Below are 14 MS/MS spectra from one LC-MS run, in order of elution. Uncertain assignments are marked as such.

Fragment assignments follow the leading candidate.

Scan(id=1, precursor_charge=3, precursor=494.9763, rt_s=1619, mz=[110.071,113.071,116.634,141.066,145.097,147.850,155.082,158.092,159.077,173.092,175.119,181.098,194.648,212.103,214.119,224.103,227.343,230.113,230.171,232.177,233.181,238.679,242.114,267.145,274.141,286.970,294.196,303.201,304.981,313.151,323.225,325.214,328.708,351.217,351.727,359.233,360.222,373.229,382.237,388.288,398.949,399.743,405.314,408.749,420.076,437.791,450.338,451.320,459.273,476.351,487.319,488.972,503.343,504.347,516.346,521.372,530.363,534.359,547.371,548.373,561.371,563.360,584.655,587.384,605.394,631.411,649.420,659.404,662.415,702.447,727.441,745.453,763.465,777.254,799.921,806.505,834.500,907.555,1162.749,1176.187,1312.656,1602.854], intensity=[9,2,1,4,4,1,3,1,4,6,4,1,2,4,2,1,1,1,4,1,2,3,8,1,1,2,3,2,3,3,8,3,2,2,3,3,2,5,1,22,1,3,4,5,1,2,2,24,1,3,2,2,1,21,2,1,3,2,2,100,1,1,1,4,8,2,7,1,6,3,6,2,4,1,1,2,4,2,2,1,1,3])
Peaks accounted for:
TG-H2O internal: 141.066
AT-CO internal: 145.097
AT-H2O internal: 155.082
TG internal: 159.077
AT internal: 173.092
ATG-H2O internal: 212.103
ATG internal: 230.113
TAT internal: 274.141
b3-H2O++: 294.196
b3++: 303.201
y3++: 325.214
y4-H2O++: 351.727
b5-H2O++: 373.229
b5++: 382.237
a1: 405.314
b6-H2O++: 408.749
y1: 451.320
b7-H2O++: 459.273
a2: 476.351
b2-NH3: 487.319
parent-H2O+++: 488.972
b2: 504.347
y2-H2O: 530.363
y2: 548.373
b3-H2O: 587.384
b3: 605.394
y3-H2O: 631.411
y3: 649.420
b4: 662.415
y4-H2O: 702.447
b5-H2O: 745.453
b5: 763.465
a6: 806.505
b6: 834.500
Best candidate: K[TMTpro]ATGTATPK[TMTpro] [very likely] or [TMTpro]-KATGTATPK[TMTpro] [long shot]
Modified residues: a TMTpro tag on K1 and a TMTpro tag on K9 | Monoisotopic mass: 1481.9063 Da | Explained intensity: 65% | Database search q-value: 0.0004 | Residues the ladder does not order: K1-A2

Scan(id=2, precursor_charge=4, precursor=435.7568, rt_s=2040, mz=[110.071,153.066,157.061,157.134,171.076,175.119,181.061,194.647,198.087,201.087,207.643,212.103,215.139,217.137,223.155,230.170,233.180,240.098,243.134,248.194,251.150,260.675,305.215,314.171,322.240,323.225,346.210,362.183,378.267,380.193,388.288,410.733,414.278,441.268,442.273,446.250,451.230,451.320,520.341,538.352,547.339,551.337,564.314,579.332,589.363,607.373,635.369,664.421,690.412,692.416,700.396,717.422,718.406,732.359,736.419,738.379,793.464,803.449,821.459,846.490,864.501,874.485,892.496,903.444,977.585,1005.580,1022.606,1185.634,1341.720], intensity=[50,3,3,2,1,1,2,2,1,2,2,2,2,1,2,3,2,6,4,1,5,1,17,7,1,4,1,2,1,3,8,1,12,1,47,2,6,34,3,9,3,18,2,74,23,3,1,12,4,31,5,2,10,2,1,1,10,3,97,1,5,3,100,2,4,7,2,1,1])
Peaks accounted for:
immonium H: 110.071
S[Dehydrated]S internal: 157.061
QS[Dehydrated] internal: 198.087
EA internal: 201.087
LE-CO internal: 215.139
HL-CO internal: 223.155
LE internal: 243.134
HL internal: 251.150
y2-H2O++: 260.675
tag ion: 305.215
LEA internal: 314.171
HLE-H2O internal: 362.183
HLE internal: 380.193
a1: 414.278
b1: 442.273
HLEA internal: 451.230
y1: 451.320
y2-H2O: 520.341
y2: 538.352
a2: 551.337
b2: 579.332
y3-H2O: 589.363
y3: 607.373
a3: 664.421
b3: 692.416
y4-H2O: 717.422
y4-NH3: 718.406
a4: 793.464
b4-H2O: 803.449
b4: 821.459
a5: 864.501
b5-H2O: 874.485
b5: 892.496
a6: 977.585
b6: 1005.580
b8-NH3: 1185.634
Best candidate: [TMTpro]-HHLEALQS[Dehydrated]SK[TMTpro] [likely] or [TMTpro]-HHLEALQSS[Dehydrated]K[TMTpro] [long shot]

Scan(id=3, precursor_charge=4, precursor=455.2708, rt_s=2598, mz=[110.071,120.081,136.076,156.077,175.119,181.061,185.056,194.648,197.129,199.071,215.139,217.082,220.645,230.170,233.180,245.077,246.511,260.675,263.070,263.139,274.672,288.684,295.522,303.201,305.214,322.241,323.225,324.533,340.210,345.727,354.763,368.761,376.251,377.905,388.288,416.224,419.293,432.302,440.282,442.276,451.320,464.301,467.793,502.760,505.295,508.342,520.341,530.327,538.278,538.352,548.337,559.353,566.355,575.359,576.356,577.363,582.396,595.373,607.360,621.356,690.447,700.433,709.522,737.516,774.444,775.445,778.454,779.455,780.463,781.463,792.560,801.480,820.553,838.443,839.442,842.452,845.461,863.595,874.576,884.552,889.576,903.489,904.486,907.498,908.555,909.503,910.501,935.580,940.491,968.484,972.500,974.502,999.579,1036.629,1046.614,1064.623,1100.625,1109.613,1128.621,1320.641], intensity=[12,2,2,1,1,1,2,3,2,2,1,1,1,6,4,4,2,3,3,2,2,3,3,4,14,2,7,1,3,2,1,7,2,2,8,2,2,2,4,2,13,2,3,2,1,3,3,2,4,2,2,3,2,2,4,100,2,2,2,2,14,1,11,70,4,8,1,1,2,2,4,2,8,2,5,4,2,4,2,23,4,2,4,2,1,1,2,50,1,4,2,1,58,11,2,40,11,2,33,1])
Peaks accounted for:
DE-CO internal: 217.082
DE internal: 245.077
y2++: 260.675
M[Oxidation]D internal: 263.070
tag ion: 305.214
y4++: 345.727
y1: 451.320
y2: 520.341
y3-H2O: 559.353
y3: 577.363
b5++: 621.356
y4: 690.447
a1: 709.522
b1: 737.516
y5-H2O: 801.480
b2-CH4SO: 820.553
b2: 884.552
b3-CH4SO: 935.580
b3: 999.579
b4-CH4SO: 1064.623
a4: 1100.625
b4: 1128.621
Best candidate: [TMTpro]-K[TMTpro]M[Oxidation]DELGS[Dehydrated]K[TMTpro] [very likely]
Modified residues: a TMTpro tag on the N-terminus, a TMTpro tag on K1, oxidation on M2, dehydration on S7 and a TMTpro tag on K8 | Monoisotopic mass: 1817.0539 Da | Explained intensity: 68% | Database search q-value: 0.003 | Residues the ladder does not order: none

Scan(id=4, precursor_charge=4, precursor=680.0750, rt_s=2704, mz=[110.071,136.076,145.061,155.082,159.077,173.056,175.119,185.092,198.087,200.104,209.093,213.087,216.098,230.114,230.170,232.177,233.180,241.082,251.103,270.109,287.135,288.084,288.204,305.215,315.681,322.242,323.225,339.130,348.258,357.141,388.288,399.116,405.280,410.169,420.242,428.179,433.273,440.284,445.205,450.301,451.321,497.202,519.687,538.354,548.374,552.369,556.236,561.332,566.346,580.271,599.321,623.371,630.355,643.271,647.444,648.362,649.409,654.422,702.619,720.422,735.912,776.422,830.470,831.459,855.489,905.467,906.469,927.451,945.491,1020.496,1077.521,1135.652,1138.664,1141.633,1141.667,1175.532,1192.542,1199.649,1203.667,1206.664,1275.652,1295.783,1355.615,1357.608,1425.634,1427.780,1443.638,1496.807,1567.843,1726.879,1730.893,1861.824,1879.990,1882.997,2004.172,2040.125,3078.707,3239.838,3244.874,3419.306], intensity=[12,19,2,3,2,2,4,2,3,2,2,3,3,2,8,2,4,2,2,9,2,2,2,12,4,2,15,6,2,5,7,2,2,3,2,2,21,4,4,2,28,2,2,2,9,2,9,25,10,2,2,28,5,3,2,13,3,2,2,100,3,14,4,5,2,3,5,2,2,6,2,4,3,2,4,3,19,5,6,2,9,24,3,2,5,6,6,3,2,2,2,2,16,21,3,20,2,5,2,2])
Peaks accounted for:
immonium Y: 136.076
GS internal: 145.061
PG internal: 155.082
SA internal: 159.077
DG internal: 173.056
SP internal: 185.092
QS-H2O internal: 198.087
AQ internal: 200.104
PN[Deamidated] internal: 213.087
QS internal: 216.098
YS internal: 251.103
PN[Deamidated]G internal: 270.109
SAQ internal: 287.135
DGD internal: 288.084
tag ion: 305.215
SPN[Deamidated]G internal: 357.141
a1: 405.280
PN[Deamidated]GSA internal: 428.179
b1: 433.273
y1: 451.321
PN[Deamidated]GSAQ internal: 556.236
b2: 561.332
y2: 566.346
y3: 623.371
b3-H2O: 630.355
b3: 648.362
y4: 720.422
b4: 776.422
y5-H2O: 830.470
y5-NH3: 831.459
b5: 905.467
b6: 1020.496
b7: 1077.521
b8: 1192.542
y10: 1275.652
b9: 1355.615
Best candidate: [TMTpro]-QQSQEDGDYSPN[Deamidated]GSAQPGDK[TMTpro] [very likely]
Modified residues: a TMTpro tag on the N-terminus, deamidation on N12 and a TMTpro tag on K20 | Monoisotopic mass: 2716.2709 Da | Explained intensity: 57% | Residues the ladder does not order: P11-Q16

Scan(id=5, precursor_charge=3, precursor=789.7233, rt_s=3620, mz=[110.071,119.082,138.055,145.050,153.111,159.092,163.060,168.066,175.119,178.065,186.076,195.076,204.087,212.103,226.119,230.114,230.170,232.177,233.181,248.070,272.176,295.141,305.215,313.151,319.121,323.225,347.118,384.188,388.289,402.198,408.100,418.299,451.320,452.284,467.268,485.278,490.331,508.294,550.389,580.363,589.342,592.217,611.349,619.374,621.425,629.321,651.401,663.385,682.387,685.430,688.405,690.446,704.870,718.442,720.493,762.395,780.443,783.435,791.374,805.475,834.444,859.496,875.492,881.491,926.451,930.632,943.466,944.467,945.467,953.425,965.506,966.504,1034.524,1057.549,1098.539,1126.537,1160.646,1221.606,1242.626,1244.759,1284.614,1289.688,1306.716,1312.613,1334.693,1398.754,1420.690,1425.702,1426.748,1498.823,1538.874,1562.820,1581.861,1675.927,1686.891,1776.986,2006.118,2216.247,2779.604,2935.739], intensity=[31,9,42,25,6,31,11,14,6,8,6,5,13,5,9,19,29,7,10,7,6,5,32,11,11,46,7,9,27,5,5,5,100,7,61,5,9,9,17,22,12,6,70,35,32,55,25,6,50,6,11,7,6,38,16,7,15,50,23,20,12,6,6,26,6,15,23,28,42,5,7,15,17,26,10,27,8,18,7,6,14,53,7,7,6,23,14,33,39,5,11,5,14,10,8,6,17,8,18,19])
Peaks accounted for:
immonium W: 159.092
tag ion: 305.215
SC[Carbamidomethyl]C[Carbamidomethyl] internal: 408.100
y1: 451.320
b2: 490.331
y2: 611.349
b3: 619.374
y3: 682.387
a4: 690.446
b4: 718.442
y4: 783.435
b5: 805.475
y5: 943.466
y5 M+1: 944.467
b6: 965.506
y7: 1242.626
Best candidate: K[TMTpro]GEVSC[Carbamidomethyl]C[Carbamidomethyl]WIC[Carbamidomethyl]TAC[Carbamidomethyl]K[TMTpro] [near certain]
Modified residues: a TMTpro tag on K1, carbamidomethylation on C6, carbamidomethylation on C7, carbamidomethylation on C10, carbamidomethylation on C13 and a TMTpro tag on K14 | Monoisotopic mass: 2366.1500 Da | Explained intensity: 28% | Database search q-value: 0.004 | Residues the ladder does not order: K1-G2, W8-I9

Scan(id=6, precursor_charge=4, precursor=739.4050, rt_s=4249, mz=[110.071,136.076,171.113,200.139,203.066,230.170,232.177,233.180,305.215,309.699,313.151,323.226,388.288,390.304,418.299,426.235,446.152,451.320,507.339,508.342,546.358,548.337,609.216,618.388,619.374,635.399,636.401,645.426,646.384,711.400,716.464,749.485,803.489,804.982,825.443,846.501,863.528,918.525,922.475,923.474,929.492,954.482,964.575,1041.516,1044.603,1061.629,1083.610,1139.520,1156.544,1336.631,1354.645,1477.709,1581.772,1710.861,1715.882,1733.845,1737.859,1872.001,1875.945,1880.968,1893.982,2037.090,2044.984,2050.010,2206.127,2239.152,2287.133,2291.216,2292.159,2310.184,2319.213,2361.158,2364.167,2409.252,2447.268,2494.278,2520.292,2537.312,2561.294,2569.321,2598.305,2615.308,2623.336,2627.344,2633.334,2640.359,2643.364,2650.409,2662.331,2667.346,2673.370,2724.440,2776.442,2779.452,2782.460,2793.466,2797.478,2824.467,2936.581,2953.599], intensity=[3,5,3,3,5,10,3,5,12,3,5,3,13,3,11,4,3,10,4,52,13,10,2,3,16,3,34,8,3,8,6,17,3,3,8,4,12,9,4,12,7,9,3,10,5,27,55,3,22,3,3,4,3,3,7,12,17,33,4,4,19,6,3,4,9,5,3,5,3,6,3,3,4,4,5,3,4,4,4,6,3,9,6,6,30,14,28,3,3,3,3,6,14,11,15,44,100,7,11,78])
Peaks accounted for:
immonium Y: 136.076
tag ion: 305.215
PTN internal: 313.151
a1: 390.304
b1: 418.299
PTNL internal: 426.235
SDEN internal: 446.152
y1: 451.320
y2: 508.342
b2: 546.358
y3-H2O: 618.388
y3-NH3: 619.374
y3: 636.401
b3: 645.426
b4: 716.464
y4: 749.485
b5: 803.489
y5-NH3: 846.501
y5: 863.528
b6: 918.525
y6: 964.575
y7-NH3: 1044.603
y7: 1061.629
b11: 1893.982
y12: 2037.090
b14: 2206.127
y14: 2239.152
a15: 2291.216
y15-H2O: 2292.159
y15: 2310.184
b15: 2319.213
y16: 2409.252
b16: 2447.268
y17-NH3: 2520.292
y17: 2537.312
Best candidate: [TMTpro]-LQVASDENYK[TMTpro]DPTNLQGK[TMTpro] + a sodium ion in place of a proton (+21.982 Da) (site open) [very likely]

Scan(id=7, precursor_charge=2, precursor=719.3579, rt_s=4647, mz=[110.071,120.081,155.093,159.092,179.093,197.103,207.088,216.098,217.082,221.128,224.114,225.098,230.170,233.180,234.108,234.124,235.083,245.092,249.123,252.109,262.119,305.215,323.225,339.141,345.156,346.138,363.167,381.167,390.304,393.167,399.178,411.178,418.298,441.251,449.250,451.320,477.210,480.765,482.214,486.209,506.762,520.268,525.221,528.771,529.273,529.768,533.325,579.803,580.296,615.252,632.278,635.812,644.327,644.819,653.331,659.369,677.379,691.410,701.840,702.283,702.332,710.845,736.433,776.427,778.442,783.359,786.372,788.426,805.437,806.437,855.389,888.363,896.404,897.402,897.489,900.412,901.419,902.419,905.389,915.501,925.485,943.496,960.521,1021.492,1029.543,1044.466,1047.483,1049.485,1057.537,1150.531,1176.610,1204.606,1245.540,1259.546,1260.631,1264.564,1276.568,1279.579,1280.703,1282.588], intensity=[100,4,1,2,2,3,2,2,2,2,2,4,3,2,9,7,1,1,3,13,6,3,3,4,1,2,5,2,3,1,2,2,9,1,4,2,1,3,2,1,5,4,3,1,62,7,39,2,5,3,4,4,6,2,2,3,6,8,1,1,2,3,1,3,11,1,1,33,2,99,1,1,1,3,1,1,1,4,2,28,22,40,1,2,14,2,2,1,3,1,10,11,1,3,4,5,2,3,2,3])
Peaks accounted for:
immonium H: 110.071
immonium F: 120.081
immonium W: 159.092
SH-CO internal: 197.103
SH-H2O internal: 207.088
y2-H2O: 216.098
y2-NH3: 217.082
FT-CO internal: 221.128
HN-CO internal: 224.114
SH internal: 225.098
y2: 234.108
NF-CO internal: 234.124
FT internal: 249.123
HN internal: 252.109
NF internal: 262.119
tag ion: 305.215
SHN internal: 339.141
y3-H2O: 363.167
a1: 390.304
WSH-H2O internal: 393.167
HNF internal: 399.178
WSH internal: 411.178
b1: 418.298
y4-H2O: 477.210
SHNF internal: 486.209
b6-H2O++: 520.268
WSHN internal: 525.221
b6++: 529.273
b2: 533.325
y5-NH3: 615.252
y5: 632.278
b8-H2O++: 644.327
b8-NH3++: 644.819
b8++: 653.331
a3: 691.410
y6-NH3: 702.283
parent-NH3++: 710.845
a4: 778.442
b4-H2O: 788.426
b4: 806.437
y7-NH3: 888.363
y7: 905.389
a5: 915.501
b5-H2O: 925.485
b5: 943.496
a6: 1029.543
b6: 1057.537
a7: 1176.610
b7: 1204.606
Best candidate: [TMTpro]-LDWSHNFTN [near certain]
Modified residues: a TMTpro tag on the N-terminus | Monoisotopic mass: 1436.7009 Da | Explained intensity: 84% | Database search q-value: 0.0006 | Cleavage: one end was not made by the enzyme | Residues the ladder does not order: W3-S4

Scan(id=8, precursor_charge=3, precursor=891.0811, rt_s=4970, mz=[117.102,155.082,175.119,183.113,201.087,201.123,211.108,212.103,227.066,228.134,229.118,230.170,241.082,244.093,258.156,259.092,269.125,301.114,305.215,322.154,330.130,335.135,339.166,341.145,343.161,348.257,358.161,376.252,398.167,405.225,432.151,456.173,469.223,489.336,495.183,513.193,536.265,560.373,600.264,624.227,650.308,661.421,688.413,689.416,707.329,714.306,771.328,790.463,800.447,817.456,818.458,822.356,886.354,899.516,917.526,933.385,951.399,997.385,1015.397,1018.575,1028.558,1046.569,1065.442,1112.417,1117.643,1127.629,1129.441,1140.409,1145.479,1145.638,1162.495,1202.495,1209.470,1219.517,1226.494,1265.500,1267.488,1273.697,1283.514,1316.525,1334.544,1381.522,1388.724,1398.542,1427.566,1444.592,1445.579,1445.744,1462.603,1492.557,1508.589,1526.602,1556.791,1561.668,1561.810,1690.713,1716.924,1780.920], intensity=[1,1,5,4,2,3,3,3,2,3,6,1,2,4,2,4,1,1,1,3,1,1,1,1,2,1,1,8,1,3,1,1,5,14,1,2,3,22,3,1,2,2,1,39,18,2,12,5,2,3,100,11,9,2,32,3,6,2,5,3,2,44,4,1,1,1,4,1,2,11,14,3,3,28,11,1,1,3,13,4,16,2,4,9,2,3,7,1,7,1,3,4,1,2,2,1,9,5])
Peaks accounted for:
GP internal: 155.082
y1: 175.119
AE internal: 201.087
EV-CO internal: 201.123
EV-H2O internal: 211.108
PN internal: 212.103
VQ internal: 228.134
EV internal: 229.118
EE-H2O internal: 241.082
QD internal: 244.093
y2-CH4SO: 258.156
EE internal: 259.092
GPN internal: 269.125
QDG internal: 301.114
tag ion: 305.215
y2: 322.154
AEE internal: 330.130
PNE internal: 341.145
VQD internal: 343.161
a1: 348.257
EEV internal: 358.161
b1: 376.252
QDGP internal: 398.167
y3-CH4SO: 405.225
PNED internal: 456.173
y3: 469.223
b2: 489.336
PNEDG internal: 513.193
y4-CH4SO: 536.265
b3: 560.373
y4: 600.264
y5-CH4SO: 650.308
a4: 661.421
b4: 689.416
y6-CH4SO: 707.329
y5: 714.306
y6: 771.328
a5: 790.463
b5-H2O: 800.447
b5: 818.458
y7-CH4SO: 822.356
y7: 886.354
b6-H2O: 899.516
b6: 917.526
y8-CH4SO: 951.399
y8-H2O: 997.385
y8: 1015.397
a7: 1018.575
b7-H2O: 1028.558
b7: 1046.569
y9-CH4SO: 1065.442
y9-NH3: 1112.417
a8: 1117.643
b8-H2O: 1127.629
y9: 1129.441
b8: 1145.638
y10-CH4SO: 1162.495
y10-NH3: 1209.470
y11-CH4SO: 1219.517
y10: 1226.494
y11-H2O: 1265.500
b9: 1273.697
y11: 1283.514
y12-CH4SO: 1334.544
y12-NH3: 1381.522
b10: 1388.724
y12: 1398.542
b11: 1445.744
y13-CH4SO: 1462.603
y13-H2O: 1508.589
y13: 1526.602
y14-CH4SO: 1561.668
y15-CH4SO: 1690.713
Best candidate: [TMTpro]-ALAEEVEVQDGPNEDGNMFM[Oxidation]R [near certain]
Modified residues: a TMTpro tag on the N-terminus and oxidation on M20 | Monoisotopic mass: 2670.2226 Da | Explained intensity: 90% | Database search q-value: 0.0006 | Residues the ladder does not order: none

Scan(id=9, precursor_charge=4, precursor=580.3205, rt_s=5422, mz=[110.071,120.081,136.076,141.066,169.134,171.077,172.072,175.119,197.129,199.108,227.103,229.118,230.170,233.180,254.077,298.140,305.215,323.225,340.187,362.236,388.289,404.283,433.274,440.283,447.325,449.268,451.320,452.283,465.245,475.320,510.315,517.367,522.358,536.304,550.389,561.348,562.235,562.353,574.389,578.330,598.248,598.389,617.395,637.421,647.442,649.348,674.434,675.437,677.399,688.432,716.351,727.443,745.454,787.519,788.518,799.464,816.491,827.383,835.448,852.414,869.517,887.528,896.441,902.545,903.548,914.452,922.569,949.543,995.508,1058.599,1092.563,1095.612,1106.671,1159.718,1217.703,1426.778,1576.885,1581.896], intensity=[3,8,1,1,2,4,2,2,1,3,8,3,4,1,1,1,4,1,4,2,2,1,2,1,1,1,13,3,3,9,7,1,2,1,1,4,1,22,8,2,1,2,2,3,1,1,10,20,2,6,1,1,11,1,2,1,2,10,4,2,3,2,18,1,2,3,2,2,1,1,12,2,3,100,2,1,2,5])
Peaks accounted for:
y1: 175.119
APE internal: 298.140
tag ion: 305.215
PEL internal: 340.187
b1: 362.236
a2: 447.325
b2: 475.320
PELPV internal: 536.304
b3: 574.389
b4: 688.432
y8: 716.351
b5-H2O: 727.443
b5: 745.454
b6-NH3: 799.464
b6: 816.491
b7-H2O: 869.517
b7: 887.528
y10: 896.441
y11: 995.508
y12: 1092.563
b9-H2O: 1095.612
Best candidate: [TMTpro]-GIVNGAAPELPVPT[Dehydrated]GGPMAGAR [likely] or [TMTpro]-GIVNGAAPE[Dehydrated]LPVPTGGPMAGAR [long shot]

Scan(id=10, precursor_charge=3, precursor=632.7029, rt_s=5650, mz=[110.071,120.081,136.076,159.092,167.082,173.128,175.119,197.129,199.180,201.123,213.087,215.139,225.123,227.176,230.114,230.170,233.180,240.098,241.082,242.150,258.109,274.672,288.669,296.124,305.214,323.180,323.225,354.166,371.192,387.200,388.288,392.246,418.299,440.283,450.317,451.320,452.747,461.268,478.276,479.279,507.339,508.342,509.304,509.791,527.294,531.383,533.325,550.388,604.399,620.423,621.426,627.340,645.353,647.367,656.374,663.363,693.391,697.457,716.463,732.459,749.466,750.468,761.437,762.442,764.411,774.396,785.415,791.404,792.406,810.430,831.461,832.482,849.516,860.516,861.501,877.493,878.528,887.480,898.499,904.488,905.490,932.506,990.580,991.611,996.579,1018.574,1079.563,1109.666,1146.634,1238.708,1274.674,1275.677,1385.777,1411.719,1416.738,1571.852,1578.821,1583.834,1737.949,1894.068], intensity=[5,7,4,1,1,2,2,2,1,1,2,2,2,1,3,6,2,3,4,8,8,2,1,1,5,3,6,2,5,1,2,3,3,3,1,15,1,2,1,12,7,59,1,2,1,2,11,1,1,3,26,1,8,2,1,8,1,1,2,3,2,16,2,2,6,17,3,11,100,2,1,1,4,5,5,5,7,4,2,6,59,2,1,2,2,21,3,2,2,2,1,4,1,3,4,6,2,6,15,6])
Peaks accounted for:
IL-CO internal: 199.180
IL internal: 227.176
QE-CO internal: 230.114
QE-H2O internal: 240.098
LQ internal: 242.150
QE internal: 258.109
tag ion: 305.214
LQE internal: 371.192
b1: 392.246
y1: 451.320
b2-H2O: 461.268
b2: 479.279
y2: 508.342
y3-NH3: 604.399
y3: 621.426
b4-H2O: 645.353
b4: 663.363
y4-H2O: 732.459
y4: 750.468
a5: 764.411
b5-H2O: 774.396
b5: 792.406
y5-H2O: 860.516
y5-NH3: 861.501
a6: 877.493
y5: 878.528
b6-H2O: 887.480
b6: 905.490
a7: 990.580
y6: 991.611
b7: 1018.574
b8: 1146.634
b9: 1275.677
Best candidate: [TMTpro]-SSPSEILQELGK[TMTpro] [near certain]
Modified residues: a TMTpro tag on the N-terminus and a TMTpro tag on K12 | Monoisotopic mass: 1895.0861 Da | Explained intensity: 68% | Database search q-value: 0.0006 | Cleavage: one end was not made by the enzyme | Residues the ladder does not order: P3-S4

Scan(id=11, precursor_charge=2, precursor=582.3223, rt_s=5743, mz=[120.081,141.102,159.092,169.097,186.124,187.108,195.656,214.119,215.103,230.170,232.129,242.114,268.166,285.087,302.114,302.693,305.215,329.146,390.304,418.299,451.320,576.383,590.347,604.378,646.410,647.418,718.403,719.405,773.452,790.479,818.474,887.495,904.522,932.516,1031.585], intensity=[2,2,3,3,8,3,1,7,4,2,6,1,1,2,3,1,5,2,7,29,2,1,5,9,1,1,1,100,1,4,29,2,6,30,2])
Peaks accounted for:
immonium W: 159.092
y2-H2O: 214.119
y2-NH3: 215.103
y2: 232.129
WD internal: 302.114
tag ion: 305.215
y3-NH3: 329.146
a1: 390.304
b1: 418.299
a2: 576.383
b2: 604.378
b3: 719.405
a4: 790.479
b4: 818.474
a5: 904.522
b5: 932.516
b6: 1031.585
Best candidate: [TMTpro]-IWDVNVN [near certain]
Modified residues: a TMTpro tag on the N-terminus | Monoisotopic mass: 1162.6307 Da | Explained intensity: 86% | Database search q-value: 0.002 | Cleavage: one end was not made by the enzyme | Residues the ladder does not order: none

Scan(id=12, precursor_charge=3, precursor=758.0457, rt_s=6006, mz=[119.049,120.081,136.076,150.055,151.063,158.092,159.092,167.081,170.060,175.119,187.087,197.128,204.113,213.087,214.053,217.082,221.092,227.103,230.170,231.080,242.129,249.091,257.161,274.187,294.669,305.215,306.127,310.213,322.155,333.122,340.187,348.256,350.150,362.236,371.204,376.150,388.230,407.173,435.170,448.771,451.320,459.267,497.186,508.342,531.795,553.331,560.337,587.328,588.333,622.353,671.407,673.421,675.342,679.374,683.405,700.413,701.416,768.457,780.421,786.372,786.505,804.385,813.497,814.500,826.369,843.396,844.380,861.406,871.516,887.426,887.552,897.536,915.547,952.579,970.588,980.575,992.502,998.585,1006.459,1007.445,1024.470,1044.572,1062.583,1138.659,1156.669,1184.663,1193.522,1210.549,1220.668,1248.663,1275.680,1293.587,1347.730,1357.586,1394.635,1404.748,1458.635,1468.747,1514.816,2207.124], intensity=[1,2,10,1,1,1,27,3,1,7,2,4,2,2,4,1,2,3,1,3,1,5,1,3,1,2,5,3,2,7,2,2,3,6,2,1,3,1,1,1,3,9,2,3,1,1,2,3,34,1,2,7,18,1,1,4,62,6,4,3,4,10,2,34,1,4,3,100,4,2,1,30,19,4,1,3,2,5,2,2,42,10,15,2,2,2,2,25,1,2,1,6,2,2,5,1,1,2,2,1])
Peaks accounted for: no ion series assigned
Best candidate: no confident match

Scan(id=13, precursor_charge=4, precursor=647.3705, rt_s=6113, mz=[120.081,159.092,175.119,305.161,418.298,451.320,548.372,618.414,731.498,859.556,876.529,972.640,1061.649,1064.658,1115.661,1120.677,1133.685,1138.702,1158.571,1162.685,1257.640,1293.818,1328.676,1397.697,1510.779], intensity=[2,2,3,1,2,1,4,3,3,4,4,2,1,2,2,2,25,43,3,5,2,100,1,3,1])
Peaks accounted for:
immonium W: 159.092
y1: 451.320
y2: 548.372
b7: 1158.571
b8: 1257.640
b9: 1328.676
b10-H2O: 1397.697
b11-H2O: 1510.779
Best candidate: [TMTpro]-THPMC[Carbamidomethyl]NLVASLPLWLPK[TMTpro] via the M+1 peak [very likely]
Modified residues: a TMTpro tag on the N-terminus, carbamidomethylation on C5 and a TMTpro tag on K17 | Monoisotopic mass: 2584.4519 Da | Explained intensity: 8% | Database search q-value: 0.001 | Residues the ladder does not order: T1-L7, S10-L15

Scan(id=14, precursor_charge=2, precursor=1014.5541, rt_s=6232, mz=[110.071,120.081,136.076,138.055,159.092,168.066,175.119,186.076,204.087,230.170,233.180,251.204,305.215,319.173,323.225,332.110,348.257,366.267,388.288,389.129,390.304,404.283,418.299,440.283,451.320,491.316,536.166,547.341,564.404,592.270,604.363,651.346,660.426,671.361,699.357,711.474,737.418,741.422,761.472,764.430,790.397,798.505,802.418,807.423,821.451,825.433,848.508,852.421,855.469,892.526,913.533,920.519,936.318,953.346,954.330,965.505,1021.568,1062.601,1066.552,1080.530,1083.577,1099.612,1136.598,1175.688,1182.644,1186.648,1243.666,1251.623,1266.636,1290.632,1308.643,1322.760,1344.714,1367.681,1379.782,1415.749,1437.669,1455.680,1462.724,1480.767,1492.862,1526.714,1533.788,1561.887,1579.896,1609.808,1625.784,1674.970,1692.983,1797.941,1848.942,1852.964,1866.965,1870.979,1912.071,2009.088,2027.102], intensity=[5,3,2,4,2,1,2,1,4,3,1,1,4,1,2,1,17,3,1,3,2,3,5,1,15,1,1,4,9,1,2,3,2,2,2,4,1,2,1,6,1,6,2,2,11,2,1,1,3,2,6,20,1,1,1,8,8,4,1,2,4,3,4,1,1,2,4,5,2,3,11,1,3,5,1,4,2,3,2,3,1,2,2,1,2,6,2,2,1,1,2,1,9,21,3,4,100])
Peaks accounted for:
immonium F: 120.081
y1: 175.119
tag ion: 305.215
y3: 319.173
a1: 390.304
b1: 418.299
b2: 547.341
y6: 592.270
b3: 660.426
b4: 761.472
b5: 848.508
y8: 852.421
y9: 965.505
b7: 1062.601
y10: 1080.530
b8: 1175.688
y12: 1266.636
b9: 1322.760
y13: 1367.681
y14: 1480.767
b11: 1492.862
b12-H2O: 1561.887
b12: 1579.896
y15: 1609.808
parent: 2027.102
Best candidate: [TMTpro]-IEITSVDLFLGSESGR via the M+1 peak [very likely]
Modified residues: a TMTpro tag on the N-terminus | Monoisotopic mass: 2026.0907 Da | Explained intensity: 38% | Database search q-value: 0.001 | Residues the ladder does not order: S14-G15

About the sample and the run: The material is from Rattus norvegicus. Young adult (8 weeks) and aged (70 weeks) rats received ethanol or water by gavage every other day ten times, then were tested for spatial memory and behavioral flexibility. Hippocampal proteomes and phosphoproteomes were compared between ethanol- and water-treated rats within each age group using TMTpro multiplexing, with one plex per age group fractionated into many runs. Experimental condition: material: hippocampus; time: young adult (8 weeks old at start); tmt mix: ethanol gavage and water gavage rats; fraction: 5. Enzyme: trypsin. Instrument: Q Exactive HF.